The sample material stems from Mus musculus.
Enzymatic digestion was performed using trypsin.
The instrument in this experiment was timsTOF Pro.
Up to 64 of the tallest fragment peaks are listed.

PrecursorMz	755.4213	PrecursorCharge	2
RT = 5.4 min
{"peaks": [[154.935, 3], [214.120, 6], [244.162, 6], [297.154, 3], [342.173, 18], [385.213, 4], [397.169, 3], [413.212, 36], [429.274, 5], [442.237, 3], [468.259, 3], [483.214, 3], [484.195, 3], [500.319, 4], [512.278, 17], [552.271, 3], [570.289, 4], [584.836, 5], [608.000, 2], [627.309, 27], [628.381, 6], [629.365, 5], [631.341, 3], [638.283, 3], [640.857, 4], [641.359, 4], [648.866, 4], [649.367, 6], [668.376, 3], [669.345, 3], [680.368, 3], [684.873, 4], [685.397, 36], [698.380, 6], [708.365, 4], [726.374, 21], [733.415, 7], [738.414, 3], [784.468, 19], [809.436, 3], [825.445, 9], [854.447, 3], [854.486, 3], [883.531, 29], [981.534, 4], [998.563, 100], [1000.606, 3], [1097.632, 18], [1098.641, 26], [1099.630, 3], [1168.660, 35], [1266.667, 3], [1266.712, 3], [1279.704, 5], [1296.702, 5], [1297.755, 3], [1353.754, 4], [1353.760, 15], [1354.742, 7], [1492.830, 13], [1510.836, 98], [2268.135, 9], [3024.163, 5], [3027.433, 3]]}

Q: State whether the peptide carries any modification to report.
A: Yes, the peptide carries carbamidomethylation on the N-terminus.

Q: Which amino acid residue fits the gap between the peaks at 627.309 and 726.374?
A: The step is 99.065; valine (V) has residue mass 99.068 and matches it.

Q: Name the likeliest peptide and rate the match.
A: [+57.0215]-VGQAVDVVGQAGKPK - fairly high

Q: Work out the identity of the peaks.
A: 214.12 b_2, 244.16 y_2, 342.17 b_3, 413.21 b_4, 429.27 y_4, 500.32 y_5, 512.28 b_5, 584.84 y_12(2+), 627.31 b_6, 628.38 y_6, 648.87 y_13(2+), 668.38 y_7-NH3, 685.40 y_7, 698.38 a_7, 708.37 b_7-H2O, 726.37 b_7, 784.47 y_8, 825.45 b_8, 883.53 y_9, 981.53 y_10-NH3, 998.56 y_10, 1097.63 y_11, 1168.66 y_12, 1266.67 b_13, 1279.70 y_13-NH3, 1296.70 y_13, 1353.75 y_14

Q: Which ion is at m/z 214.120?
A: Assignment for m/z 214.120: b_2, i.e. the first 2 residues (VG), charge 1+.

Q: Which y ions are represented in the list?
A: y2, y4, y5, y6, y7, y8, y9, y10, y11, y12, y13 and y14.

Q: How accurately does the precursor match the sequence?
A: The calculated m/z is 755.4228, so the error is -2.0 ppm.

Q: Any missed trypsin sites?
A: Missed sites: 0.